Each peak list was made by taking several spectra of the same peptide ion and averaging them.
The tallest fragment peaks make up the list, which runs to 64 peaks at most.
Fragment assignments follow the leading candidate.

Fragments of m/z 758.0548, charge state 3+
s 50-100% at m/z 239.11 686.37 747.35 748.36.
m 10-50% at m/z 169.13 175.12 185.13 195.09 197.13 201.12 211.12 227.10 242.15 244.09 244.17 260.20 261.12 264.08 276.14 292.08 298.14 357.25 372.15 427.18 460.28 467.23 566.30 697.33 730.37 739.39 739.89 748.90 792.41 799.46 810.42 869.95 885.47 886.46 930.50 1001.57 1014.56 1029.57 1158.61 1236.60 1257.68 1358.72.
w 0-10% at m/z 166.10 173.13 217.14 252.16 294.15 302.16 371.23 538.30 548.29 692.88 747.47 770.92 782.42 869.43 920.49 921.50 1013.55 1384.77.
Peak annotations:
y2 +IK	260.20
y4 +AE	460.28
y6 +PE	686.37
y7 +I	799.46
y8 +M	930.50
y9 +V	1029.57
y10 +E	1158.61
y11 +V	1257.68
y12 +T	1358.72
y3-H2O	371.23
y13-H2O^2	739.39
y13-NH3^2	739.89
internal-PEA	298.14
internal-PEAE	427.18
internal-HTVE	467.23
Best hit: M(+15.99)VRDMKHTVEVMIPEAEIK (confidence 0.85); or MVRDM(+15.99)KHTVEVMIPEAEIK (confidence 0.10)
PTMs: oxidation on M1; Formula: C97H166N26O30S3; Share of listed intensity explained: 32%

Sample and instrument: The sample is from Escherichia coli. Method used for fragmentation: HCD.